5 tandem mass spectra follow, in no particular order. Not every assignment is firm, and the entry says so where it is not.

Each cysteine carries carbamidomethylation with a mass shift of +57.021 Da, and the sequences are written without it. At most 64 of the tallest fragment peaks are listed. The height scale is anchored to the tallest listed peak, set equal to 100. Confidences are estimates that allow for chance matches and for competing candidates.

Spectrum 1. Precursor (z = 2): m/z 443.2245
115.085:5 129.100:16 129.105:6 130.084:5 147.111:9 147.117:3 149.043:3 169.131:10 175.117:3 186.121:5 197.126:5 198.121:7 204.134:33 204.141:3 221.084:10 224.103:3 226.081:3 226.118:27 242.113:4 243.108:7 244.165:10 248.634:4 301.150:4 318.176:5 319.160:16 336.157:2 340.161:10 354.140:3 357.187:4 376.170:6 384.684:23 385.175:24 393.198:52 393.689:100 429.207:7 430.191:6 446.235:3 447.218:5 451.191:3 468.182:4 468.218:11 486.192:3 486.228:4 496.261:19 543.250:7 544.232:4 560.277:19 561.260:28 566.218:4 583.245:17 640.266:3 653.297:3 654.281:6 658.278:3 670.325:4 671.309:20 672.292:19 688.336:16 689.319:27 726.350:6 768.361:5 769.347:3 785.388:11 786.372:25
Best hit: VPQNQN(+0.98)GK
Confidence: 0.90
Competing matches: VPQNQ(+0.98)NGK (prob. 0.05)
Too few site-determining ions to place the modification firmly.
Monoisotopic mass: 884.4352 Da
Bonds covered: 7 of 7
Protein's organism: Homo sapiens
Interpreted peaks, assuming the first: y1-H2O+ at 129.100; y1-NH3+ at 130.084; y1+ at 147.111; a2+ at 169.131; y2-H2O+ at 186.121; b2+ at 197.126; PQ-CO internal at 198.121; y2+ at 204.134; PQ internal at 226.118; QN internal at 243.108; y3-H2O+ at 301.150; y3+ at 319.160; PQN internal at 340.161; y7-NH3++ at 385.175; y7++ at 393.689; y4-H2O+ at 429.207; y4-NH3+ at 430.191; y4+ at 447.218; PQNQ internal at 468.218; QNQN(+0.98) internal at 486.192; y5-NH3+ at 544.232; y5+ at 561.260; PQNQN(+0.98) internal at 583.245; PQNQN(+0.98)G internal at 640.266; y6-NH3+ at 672.292; y6+ at 689.319; y7-NH3+ at 769.347; y7+ at 786.372

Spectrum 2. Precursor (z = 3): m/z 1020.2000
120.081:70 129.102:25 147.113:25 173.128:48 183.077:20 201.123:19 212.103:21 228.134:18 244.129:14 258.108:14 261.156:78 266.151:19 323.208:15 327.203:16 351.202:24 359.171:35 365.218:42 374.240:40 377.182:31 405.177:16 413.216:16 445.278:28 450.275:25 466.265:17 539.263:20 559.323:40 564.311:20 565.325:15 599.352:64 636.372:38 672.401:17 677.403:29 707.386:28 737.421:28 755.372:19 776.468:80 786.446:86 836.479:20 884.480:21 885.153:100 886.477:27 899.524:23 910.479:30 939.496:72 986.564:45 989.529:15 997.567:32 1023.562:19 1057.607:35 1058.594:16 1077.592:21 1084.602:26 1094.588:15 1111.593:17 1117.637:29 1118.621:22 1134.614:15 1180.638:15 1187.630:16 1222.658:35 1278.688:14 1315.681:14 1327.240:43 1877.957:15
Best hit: EAGFPPGVVNIVPGFGPTVGAAISSHPQINK with an M+1 precursor
Confidence: 0.85
Competing matches: EAGFPPGVVN(+0.98)IVPGFGPTVGAAISSHPQINK (prob. 0.05)
The 1 Da shift has two readings: isotope or deamidation.
Monoisotopic mass: 3056.6084 Da
Bonds covered: 12 of 30
Protein's organism: Homo sapiens
Interpreted peaks, assuming the first: imm F at 120.081; y1-H2O+ at 129.102; y1+ at 147.113; b2-H2O+ at 183.077; VGA internal at 228.134; y2-NH3+ at 244.129; b3+ at 258.108; y2+ at 261.156; VNI internal at 327.203; PPGV internal at 351.202; PGFG internal at 359.171; y3+ at 374.240; a4+ at 377.182; b4+ at 405.177; PPGVVN internal at 564.311; y5+ at 599.352; b8+ at 755.372; y8+ at 910.479; y19++ at 939.496; y9+ at 1023.562; y10+ at 1094.588; b12+ at 1180.638; y12+ at 1222.658; y27++ at 1327.240
Probably co-isolated: TVPPAVTGITFLSGGQSEEEASINLNAINK (3+, m/z 1019.86): b2+ at 201.123; y4+ at 445.278; b5+ at 466.265; y5+ at 559.323; y6+ at 672.401; y7+ at 786.446; y9+ at 986.564; y10+ at 1057.607; b11+ at 1084.602; y12+ at 1315.681

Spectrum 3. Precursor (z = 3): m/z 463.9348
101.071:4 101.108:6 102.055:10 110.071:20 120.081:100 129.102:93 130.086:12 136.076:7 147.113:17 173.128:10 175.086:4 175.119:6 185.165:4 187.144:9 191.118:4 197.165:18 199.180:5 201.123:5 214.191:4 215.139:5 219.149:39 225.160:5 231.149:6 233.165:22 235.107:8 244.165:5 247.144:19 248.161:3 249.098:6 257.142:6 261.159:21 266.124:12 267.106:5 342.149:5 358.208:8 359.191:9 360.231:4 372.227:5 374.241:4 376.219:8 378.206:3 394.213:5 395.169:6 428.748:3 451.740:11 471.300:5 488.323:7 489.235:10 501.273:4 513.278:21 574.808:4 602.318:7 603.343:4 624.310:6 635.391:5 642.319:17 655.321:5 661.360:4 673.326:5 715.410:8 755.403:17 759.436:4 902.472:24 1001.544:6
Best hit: KIFVFLEHQTK
Confidence: 0.99
Monoisotopic mass: 1388.7816 Da
Bonds covered: 9 of 10
Protein's organism: Homo sapiens
Interpreted peaks: imm Q at 101.071; a1+ at 101.108; imm E at 102.055; imm H at 110.071; imm F at 120.081; y1-H2O+ at 129.102; y1-NH3+ at 130.086; y1+ at 147.113; a2+ at 214.191; FV-CO internal at 219.149; b2-NH3+ at 225.160; IF-CO internal at 233.165; FV internal at 247.144; y2+ at 248.161; y4++ at 257.142; IF internal at 261.159; HQ internal at 266.124; y3-H2O+ at 358.208; y3-NH3+ at 359.191; IFV internal at 360.231; b3-NH3+ at 372.227; y3+ at 376.219; y6++ at 378.206; FVF internal at 394.213; EHQ internal at 395.169; y7++ at 451.740; b4-NH3+ at 471.300; b4+ at 488.323; y8++ at 501.273; y4+ at 513.278; y9++ at 574.808; y5-H2O+ at 624.310; b5+ at 635.391; y5+ at 642.319; y6+ at 755.403; y7+ at 902.472; y8+ at 1001.544

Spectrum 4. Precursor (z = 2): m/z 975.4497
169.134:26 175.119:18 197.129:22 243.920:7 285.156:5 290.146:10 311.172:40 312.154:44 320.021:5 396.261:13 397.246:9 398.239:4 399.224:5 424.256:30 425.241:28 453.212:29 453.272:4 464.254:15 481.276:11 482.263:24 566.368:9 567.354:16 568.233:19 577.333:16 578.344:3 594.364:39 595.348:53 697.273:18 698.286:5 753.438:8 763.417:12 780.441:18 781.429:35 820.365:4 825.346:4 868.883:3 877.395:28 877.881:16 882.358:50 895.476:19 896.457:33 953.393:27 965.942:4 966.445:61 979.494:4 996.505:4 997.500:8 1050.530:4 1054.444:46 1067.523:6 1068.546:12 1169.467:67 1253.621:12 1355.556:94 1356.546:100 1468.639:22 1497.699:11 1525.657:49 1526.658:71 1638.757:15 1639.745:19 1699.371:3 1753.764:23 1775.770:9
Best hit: PVN(+0.98)LGLWDTAGQEDYDR
Confidence: 0.99
Monoisotopic mass: 1948.8803 Da
Bonds covered: 15 of 16
Interpreted peaks: a2+ at 169.134; y1+ at 175.119; b2+ at 197.129; y2+ at 290.146; b3+ at 312.154; a4+ at 397.246; N(+0.98)LGL internal at 399.224; b4+ at 425.241; y3+ at 453.212; b5-H2O+ at 464.254; b5+ at 482.263; a6+ at 567.354; y4+ at 568.233; b6-H2O+ at 577.333; b6+ at 595.348; y5+ at 697.273; b7-H2O+ at 763.417; b7+ at 781.429; y6+ at 825.346; y15-NH3++ at 868.883; y15++ at 877.395; y7+ at 882.358; b8+ at 896.457; y8+ at 953.393; prec-H2O++ at 966.445; b9-H2O+ at 979.494; b9+ at 997.500; b10-H2O+ at 1050.530; y9+ at 1054.444; b10+ at 1068.546; y10+ at 1169.467; b12+ at 1253.621; y11+ at 1355.556; y12+ at 1468.639; b14+ at 1497.699; y13+ at 1525.657; y13+ isotope at 1526.658; y14+ at 1638.757; y15+ at 1753.764; b16+ at 1775.770

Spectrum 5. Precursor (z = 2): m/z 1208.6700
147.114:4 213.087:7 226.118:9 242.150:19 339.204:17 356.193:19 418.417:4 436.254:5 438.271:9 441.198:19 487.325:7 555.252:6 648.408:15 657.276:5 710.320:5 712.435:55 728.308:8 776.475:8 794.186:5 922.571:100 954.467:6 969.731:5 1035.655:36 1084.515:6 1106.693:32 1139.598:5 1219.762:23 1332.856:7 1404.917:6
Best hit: LQNPDLDSEALLALPLPQLVQK with an M+1 precursor
Confidence: 0.70
Competing matches: LQN(+0.98)PDLDSEALLALPLPQLVQK (prob. 0.15)
The 1 Da shift has two readings: isotope or deamidation.
Protein's organism: Homo sapiens
Interpreted peaks, assuming the first: y1+ at 147.114; PD internal at 213.087; PQ internal at 226.118; b2+ at 242.150; LPQ internal at 339.204; b3+ at 356.193; PLPQ internal at 436.254; PQLV internal at 438.271; PDLD internal at 441.198; y4+ at 487.325; PLPQLV internal at 648.408; PDLDSE internal at 657.276; y6+ at 712.435; y8+ at 922.571; y9+ at 1035.655; y10+ at 1106.693; y12+ at 1332.856

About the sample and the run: Sampled organism(s): Homo sapiens. Digestion was done with trypsin. For these spectra the fragmentation method was HCD.